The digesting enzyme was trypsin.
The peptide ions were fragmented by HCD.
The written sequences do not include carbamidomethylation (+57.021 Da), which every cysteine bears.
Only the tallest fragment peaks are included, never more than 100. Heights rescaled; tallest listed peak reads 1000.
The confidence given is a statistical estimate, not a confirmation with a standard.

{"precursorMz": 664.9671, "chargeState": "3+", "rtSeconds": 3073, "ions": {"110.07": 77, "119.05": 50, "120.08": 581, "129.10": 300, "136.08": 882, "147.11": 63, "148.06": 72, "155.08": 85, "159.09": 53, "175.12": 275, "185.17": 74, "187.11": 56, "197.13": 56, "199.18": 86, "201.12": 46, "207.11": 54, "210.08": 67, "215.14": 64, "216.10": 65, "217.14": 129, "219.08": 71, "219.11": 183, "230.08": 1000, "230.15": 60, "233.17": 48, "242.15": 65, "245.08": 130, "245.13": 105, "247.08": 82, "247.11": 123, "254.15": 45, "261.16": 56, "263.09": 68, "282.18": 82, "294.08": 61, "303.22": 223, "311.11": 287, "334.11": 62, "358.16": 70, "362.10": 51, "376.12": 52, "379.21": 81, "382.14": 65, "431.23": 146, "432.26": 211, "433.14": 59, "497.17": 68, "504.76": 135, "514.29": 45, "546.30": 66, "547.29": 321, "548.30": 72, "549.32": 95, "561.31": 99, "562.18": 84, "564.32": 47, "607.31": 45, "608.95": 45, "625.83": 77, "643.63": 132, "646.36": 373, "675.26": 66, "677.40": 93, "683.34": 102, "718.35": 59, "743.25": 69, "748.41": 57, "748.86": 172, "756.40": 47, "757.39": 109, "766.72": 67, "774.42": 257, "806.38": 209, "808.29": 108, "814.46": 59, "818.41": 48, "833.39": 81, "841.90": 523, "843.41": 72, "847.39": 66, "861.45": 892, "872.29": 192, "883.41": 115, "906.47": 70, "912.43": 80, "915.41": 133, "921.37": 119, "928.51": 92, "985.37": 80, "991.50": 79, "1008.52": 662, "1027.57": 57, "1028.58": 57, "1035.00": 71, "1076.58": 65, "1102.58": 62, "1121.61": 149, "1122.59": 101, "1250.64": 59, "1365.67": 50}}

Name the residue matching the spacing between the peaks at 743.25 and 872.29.
Here the gap is 129.04, a match for glutamate (E) with its residue mass of 129.04.

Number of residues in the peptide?
16 residues in total.

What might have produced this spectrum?
YM(ox)ADMDELFSQVDEKR (0.99)

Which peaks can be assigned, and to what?
y7 at 861.45 | imm(Y) at 136.08 | y8 at 1008.52 | imm(F) at 120.08 | y14^2+ at 841.90 | y5 at 646.36 | y4 at 547.29 | b2 at 311.11 | y1 at 175.12 | y6 at 774.42 | y2 at 303.22 | y3 at 432.26 | y13^2+ at 806.38 | b7 at 872.29 | y12^2+ at 748.86 | y9 at 1121.61 | y7^2+ at 431.23 | y8^2+ at 504.76 | y15^2+ at 915.41 | p-CH4SO^3+ at 643.63 | int DE at 245.08 | b2-CH4SO at 247.11 | b8-CH4SO at 921.37 | y15-CH4SO^2+ at 883.41 | y6-NH3 at 757.39 | b7-CH4SO at 808.29 | y11^2+ at 683.34 | y9^2+ at 561.31 | int DM at 247.08 | y14-NH3^2+ at 833.39 | b8 at 985.37 | y10^2+ at 625.83 | int M(ox)A at 219.08 | int DEL at 358.16 | b6 at 743.25 | b4 at 497.17 | b3 at 382.14 | int SQ at 216.10 | int M(ox)AD at 334.11 | y10 at 1250.64 | int LF at 261.16 | int MDE at 376.12 | int DMD at 362.10 | y11 at 1365.67 | int LF-CO at 233.17 | y6-H2O at 756.40

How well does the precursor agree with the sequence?
The error is +9.5 ppm relative to the theoretical m/z of 664.9608.

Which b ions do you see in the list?
b2, b3, b4, b6, b7 and b8.

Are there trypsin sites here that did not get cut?
Yes; the enzyme missed 1, after K15.

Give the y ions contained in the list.
y1, y2, y3, y4, y5, y6, y7, y8, y9, y10, y11, y12, y13, y14 and y15.